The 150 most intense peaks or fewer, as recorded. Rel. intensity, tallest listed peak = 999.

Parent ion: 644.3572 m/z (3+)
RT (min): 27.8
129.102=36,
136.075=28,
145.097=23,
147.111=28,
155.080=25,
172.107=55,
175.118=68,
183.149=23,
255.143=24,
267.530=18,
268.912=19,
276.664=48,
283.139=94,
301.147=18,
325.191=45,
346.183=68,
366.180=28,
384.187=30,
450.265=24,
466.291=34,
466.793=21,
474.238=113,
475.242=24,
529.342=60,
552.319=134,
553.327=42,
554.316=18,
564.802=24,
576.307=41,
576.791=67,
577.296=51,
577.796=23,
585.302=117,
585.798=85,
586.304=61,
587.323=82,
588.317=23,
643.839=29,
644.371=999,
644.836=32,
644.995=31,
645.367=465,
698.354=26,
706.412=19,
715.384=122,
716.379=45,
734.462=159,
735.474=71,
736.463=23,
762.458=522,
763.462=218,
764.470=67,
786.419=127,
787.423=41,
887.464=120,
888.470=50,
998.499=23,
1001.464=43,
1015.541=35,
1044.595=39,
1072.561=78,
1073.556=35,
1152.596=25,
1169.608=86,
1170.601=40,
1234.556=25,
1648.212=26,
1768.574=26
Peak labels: 175.12 (y1 +R) | 346.18 (y3 +GN) | 474.24 (y4 +Q) | 587.32 (y5 +I) | 715.38 (y6 +Q) | 786.42 (y7 +A) | 887.46 (y8 +T) | 1072.56 (y10 +GQ) | 1169.61 (y11 +P) | 585.30 (y11^2) | 552.32 (b5) | 276.66 (b5^2) | 325.19 (b6^2 +P) | 762.46 (b7 +L) | 1044.60 (b10 +PGQ) | 698.35 (y6-17) | 998.50 (y9-17) | 576.31 (y11-18^2) | 576.79 (y11-17^2) | 564.80 (b11-17^2) | 734.46 (a7) | 155.08 (PG internal) | 283.14 (NAP internal) | 301.15 (QTA internal) | 384.19 (PGQT internal) | 475.24 (y4 isotope) | 553.33 (b5 isotope) | 577.30 (y11-17^2 isotope) | 577.80 (y11-17^2 2nd isotope) | 585.80 (y11^2 isotope) | 586.30 (y11^2 2nd isotope) | 763.46 (b7 isotope) | 764.47 (b7 2nd isotope) | 787.42 (y7 isotope) | 888.47 (y8 isotope) | 1073.56 (y10 isotope) | 1170.60 (y11 isotope)
Peptide matches:
#1 RPINAPLPGQTAQIQGNR (secure)
Modified residues: none
Theoretical neutral mass: 1930.0497 Da
Mass error: +0.0 ppm
Share of listed intensity explained: 56%
Bond coverage: 11 of 17
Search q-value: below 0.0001

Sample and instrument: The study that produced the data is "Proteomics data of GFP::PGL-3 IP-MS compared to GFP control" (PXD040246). Origin (species): Caenorhabditis elegans. Conditions of this sample: material: embryos; treatment: heat stress (26 °C); extract: GFP-Trap immunoprecipitation. Protein digestion was performed with trypsin. Acquisition: HCD on Orbitrap Exploris 480.